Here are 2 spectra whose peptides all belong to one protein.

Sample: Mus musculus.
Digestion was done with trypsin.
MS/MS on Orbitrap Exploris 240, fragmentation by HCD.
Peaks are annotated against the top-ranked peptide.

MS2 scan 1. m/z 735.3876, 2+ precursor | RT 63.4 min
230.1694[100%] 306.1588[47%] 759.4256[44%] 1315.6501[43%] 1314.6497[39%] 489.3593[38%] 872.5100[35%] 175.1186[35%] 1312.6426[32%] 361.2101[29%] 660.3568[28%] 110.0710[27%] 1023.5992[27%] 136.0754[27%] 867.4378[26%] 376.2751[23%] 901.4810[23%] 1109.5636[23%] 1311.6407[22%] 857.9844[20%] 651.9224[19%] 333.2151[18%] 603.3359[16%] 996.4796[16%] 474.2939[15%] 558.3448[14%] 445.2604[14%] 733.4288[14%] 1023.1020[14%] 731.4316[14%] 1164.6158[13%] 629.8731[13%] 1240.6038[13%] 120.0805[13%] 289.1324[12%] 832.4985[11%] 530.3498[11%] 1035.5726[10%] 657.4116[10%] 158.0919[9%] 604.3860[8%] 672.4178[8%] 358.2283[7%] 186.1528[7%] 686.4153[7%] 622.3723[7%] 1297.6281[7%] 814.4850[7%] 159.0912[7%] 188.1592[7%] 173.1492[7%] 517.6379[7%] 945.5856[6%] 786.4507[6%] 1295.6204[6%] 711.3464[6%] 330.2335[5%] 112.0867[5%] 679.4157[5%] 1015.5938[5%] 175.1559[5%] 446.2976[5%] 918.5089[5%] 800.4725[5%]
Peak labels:
m/z 175.1186: y1 +R
m/z 306.1588: y2 +M
m/z 711.3464: y5 +LYE
m/z 867.4378: y7 +GV
m/z 996.4796: y8 +E
m/z 1109.5636: y9 +I
m/z 361.2101: b1 +(tmt)-M
m/z 474.2939: b2 +I
m/z 603.3359: b3 +E
m/z 660.3568: b4 +G
m/z 759.4256: b5 +V
m/z 872.5100: b6 +L
m/z 1035.5726: b7 +Y
m/z 1164.6158: b8 +E
m/z 158.0919: y1-17
m/z 289.1324: y2-17
m/z 333.2151: a1
m/z 446.2976: a2
m/z 731.4316: a5
m/z 112.0867: R-17 immonium
m/z 136.0754: Y immonium
m/z 230.1694: cleaved tag
Sequence: (tmt)-MIEGVLYEMR
Estimated probability: 0.99

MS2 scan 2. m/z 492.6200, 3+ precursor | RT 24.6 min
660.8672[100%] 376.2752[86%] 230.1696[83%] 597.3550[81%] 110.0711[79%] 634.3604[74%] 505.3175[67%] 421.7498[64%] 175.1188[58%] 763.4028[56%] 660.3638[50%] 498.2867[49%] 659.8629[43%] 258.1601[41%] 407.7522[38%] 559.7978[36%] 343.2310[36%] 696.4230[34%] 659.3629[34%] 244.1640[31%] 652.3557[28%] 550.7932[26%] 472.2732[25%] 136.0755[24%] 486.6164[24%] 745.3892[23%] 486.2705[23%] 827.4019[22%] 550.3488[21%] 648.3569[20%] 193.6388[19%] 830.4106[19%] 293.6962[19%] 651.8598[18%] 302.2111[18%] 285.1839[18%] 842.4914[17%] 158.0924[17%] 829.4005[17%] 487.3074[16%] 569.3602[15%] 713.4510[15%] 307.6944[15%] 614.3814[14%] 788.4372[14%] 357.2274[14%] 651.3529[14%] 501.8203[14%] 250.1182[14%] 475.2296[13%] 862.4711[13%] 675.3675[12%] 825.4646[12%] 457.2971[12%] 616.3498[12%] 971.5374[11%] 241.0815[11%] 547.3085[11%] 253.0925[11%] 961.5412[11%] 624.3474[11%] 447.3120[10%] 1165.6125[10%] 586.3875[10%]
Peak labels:
m/z 376.2752: y1 +K(tmt)
m/z 505.3175: y2 +E
m/z 634.3604: y3 +E
m/z 763.4028: y4 +E
m/z 862.4711: y5 +V
m/z 961.5412: y6 +V
m/z 193.6388: b1^2 +(tmt)-R
m/z 258.1601: b2^2 +E
m/z 614.3814: b3 +V
m/z 307.6944: b3^2
m/z 713.4510: b4 +V
m/z 357.2274: b4^2
m/z 842.4914: b5 +E
m/z 421.7498: b5^2
m/z 971.5374: b6 +E
m/z 486.2705: b6^2
m/z 550.7932: b7^2 +E
m/z 487.3074: y2-18
m/z 616.3498: y3-18
m/z 745.3892: y4-18
m/z 498.2867: b2-17
m/z 597.3550: b3-17
m/z 696.4230: b4-17
m/z 825.4646: b5-17
m/z 586.3875: a3
m/z 486.6164: prec-18^3
m/z 230.1696: cleaved tag
Sequence: (tmt)-REVVEEEK(tmt)
Estimated probability: 0.99

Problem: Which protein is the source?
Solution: Myosin-binding protein C, fast-type (Mybpc2, Q5XKE0).

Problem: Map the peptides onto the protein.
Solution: REVVEEEK (187-194), MIEGVLYEMR (698-707).

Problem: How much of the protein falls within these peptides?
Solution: 18 of 1136 amino acid residues (2%).